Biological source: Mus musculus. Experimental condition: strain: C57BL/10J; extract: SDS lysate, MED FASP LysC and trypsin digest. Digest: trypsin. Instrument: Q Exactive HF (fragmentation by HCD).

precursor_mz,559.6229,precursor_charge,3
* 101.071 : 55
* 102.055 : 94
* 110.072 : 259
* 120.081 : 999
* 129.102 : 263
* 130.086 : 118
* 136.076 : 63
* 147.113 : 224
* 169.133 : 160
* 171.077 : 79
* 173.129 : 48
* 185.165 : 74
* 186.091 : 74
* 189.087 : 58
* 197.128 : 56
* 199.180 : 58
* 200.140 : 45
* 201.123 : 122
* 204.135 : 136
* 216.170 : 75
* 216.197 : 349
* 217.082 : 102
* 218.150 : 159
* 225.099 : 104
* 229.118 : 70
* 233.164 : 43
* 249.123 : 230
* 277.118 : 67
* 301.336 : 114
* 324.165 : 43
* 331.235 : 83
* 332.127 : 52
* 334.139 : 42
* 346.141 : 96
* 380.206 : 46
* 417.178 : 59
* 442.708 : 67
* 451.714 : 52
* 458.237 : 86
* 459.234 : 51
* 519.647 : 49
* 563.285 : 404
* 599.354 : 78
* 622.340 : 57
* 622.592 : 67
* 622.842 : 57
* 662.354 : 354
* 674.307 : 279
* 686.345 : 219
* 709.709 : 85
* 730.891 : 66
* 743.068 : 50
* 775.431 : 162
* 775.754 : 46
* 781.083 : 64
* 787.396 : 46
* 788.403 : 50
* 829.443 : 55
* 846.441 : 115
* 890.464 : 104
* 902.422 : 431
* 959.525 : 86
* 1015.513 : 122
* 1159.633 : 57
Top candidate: TDTRAEIDLVCELAK, 99%
PTMs: none; Elemental formula: C70H121N19O26S; Precursor error: +1.1 ppm; Backbone bonds with an ion: 10 of 14; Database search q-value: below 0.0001; Source protein: Monofunctional C1-tetrahydrofolate synthase, mitochondrial (Mthfd1l, Q3V3R1); Location: 803-817; Taxon: Mus musculus
Identified fragments: b8 at 902.422, y5 at 563.285, y6 at 662.354, b6 at 674.307, y1-H2O at 129.102, y1 at 147.113, y7 at 775.431, y2 at 218.150, b9 at 1015.513, y2-NH3 at 201.123, y1-NH3 at 130.086, y8 at 890.464, b2 at 217.082, int(CEL) at 346.141, Imm-E at 102.055, int(TRAE) at 458.237, y3 at 331.235, b8-H2O++ at 442.708, y13++ at 730.891, int(CELA) at 417.178, a2 at 189.087, int(VCE) at 332.127, b8++ at 451.714, y14++ at 788.403, b7 at 787.396, y2-H2O at 200.140